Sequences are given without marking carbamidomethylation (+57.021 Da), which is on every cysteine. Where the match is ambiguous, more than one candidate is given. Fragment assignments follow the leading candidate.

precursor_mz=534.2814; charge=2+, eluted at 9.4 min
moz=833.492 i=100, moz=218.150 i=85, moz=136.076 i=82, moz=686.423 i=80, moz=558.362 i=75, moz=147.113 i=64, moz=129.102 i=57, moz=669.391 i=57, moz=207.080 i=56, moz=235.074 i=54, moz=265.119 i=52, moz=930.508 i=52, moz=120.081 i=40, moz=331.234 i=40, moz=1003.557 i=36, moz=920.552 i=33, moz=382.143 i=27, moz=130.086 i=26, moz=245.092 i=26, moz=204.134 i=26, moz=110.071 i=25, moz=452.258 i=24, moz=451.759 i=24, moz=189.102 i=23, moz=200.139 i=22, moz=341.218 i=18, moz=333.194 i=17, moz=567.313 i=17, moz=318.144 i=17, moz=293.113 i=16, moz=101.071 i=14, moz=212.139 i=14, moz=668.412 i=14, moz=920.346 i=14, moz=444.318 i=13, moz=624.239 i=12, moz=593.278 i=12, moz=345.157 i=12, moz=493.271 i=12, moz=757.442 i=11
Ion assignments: {"147.11": "y1 +K", "218.15": "y2 +A", "331.23": "y3 +L", "444.32": "y4 +L", "558.36": "y5 +N", "686.42": "y6 +Q", "833.49": "y7 +F", "235.07": "b2 +M[+15.9949]S", "382.14": "b3 +F", "624.24": "b5 +QN", "129.10": "y1-H2O", "130.09": "y1-NH3", "200.14": "y2-H2O", "669.39": "y6-NH3", "451.76": "y8-H2O 2+", "318.14": "b3-CH4SO", "207.08": "a2", "341.22": "NLL internal", "101.07": "imm Q", "120.08": "imm F", "452.26": "y8-H2O 2+ iso1"}
Interpretation: M[+15.9949]SFQNLLAK
P(correct): 0.99
Calculated monoisotopic mass: 1066.5481 Da; Precursor error: +0.1 ppm; Cleavages seen: 7 of 8; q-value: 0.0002; Neutral mass: 1066.548 Da

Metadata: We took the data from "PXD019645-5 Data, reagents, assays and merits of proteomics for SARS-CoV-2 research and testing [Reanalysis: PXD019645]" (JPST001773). Cleaved with trypsin. MS/MS acquired on Orbitrap Fusion Lumos.